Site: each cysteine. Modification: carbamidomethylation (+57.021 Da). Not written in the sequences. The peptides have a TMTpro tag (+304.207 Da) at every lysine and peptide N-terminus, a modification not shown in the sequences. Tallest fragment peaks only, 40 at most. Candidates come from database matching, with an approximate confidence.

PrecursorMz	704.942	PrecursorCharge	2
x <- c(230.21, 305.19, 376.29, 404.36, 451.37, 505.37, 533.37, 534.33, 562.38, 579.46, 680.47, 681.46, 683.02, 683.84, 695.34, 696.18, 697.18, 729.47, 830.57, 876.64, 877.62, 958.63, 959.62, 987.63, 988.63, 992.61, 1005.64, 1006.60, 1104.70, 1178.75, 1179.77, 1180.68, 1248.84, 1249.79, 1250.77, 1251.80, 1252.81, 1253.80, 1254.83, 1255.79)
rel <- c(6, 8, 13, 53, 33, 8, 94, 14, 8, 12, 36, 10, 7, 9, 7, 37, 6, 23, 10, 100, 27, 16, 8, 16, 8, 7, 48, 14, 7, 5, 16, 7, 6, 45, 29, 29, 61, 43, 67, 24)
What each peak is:
y5+: 876.64
b2+: 533.37
b1+: 404.36
y6+: 1005.64
precursor-H2O++: 696.18
y3+: 680.47
y1+: 451.37
y5+ iso1: 877.62
b4+: 729.47
b6+: 958.63
y6-H2O+: 987.63
b2+ iso1: 534.33
y6+ iso1: 1006.60
a1+: 376.29
y2+: 579.46
b5+: 830.57
y3+ iso1: 681.46
b6+ iso1: 959.62
y2-NH3+: 562.38
a2+: 505.37
Top candidate: VEPVTQK
Confidence: 99%
PTMs: only the fixed ones; Monoisotopic mass: 1407.8583 Da; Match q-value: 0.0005; Protein match: Band 4.1-like protein 2 (EPB41L2, O43491); Protein positions: 726-732; Protein's organism: Homo sapiens; Measured neutral mass: 1407.869 Da; Order taken from the database: P3-V4

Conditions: Origin (species): Homo sapiens. The sample: strain: HEK293A; material: cells; extract: streptavidin pulldown of biotinylated proteins; multiplexed conditions: Galphaq(Q209L)-TurboID, Galphaq(wild type)-TurboID, TurboID-CaaX control. Digestion was done with trypsin. Mass spectrometer Orbitrap Fusion, fragmentation CID. Expect fragment mass errors of up to 0.5 m/z.